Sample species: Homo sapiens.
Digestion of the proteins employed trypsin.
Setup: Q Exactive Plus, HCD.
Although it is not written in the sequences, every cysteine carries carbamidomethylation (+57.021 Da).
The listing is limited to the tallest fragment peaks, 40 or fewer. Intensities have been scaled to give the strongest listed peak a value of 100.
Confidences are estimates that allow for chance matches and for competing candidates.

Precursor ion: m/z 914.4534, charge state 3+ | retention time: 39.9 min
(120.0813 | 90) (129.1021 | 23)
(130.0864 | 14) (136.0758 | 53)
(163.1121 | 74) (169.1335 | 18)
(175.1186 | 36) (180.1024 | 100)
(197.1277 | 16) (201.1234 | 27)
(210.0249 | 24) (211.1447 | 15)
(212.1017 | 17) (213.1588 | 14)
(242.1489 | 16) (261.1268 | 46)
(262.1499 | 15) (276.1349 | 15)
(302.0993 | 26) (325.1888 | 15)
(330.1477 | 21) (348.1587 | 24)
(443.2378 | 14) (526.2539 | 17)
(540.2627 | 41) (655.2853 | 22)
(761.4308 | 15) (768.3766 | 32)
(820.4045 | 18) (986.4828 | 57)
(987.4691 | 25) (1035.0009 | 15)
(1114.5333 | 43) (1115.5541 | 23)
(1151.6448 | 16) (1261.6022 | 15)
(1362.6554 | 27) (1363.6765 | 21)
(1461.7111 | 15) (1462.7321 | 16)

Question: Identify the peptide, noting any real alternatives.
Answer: IM[Oxidation]SLVDPNHSGLVTFQAFIDFMSR
Match probability: 0.99

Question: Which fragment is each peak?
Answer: 175.1186: y1 +R; 262.1499: y2 +S; 540.2627: y4 +FM; 655.2853: y5 +D; 768.3766: y6 +I; 986.4828: y8 +AF; 1114.5333: y9 +Q; 1261.6022: y10 +F; 1362.6554: y11 +T; 1461.7111: y12 +V; 261.1268: b2 +IM[Oxidation]; 348.1587: b3 +S; 197.1277: b2-64; 330.1477: b3-18; 443.2378: b4-18; 1462.7321: b14-18; 201.1234: int SL; 212.1017: int PN; 213.1588: int LV; 276.1349: int FQ; 120.0813: imm F

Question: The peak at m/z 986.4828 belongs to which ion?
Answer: What appears at m/z 986.4828 is y8, namely the last 8 residues (AFIDFMSR), charge 1+.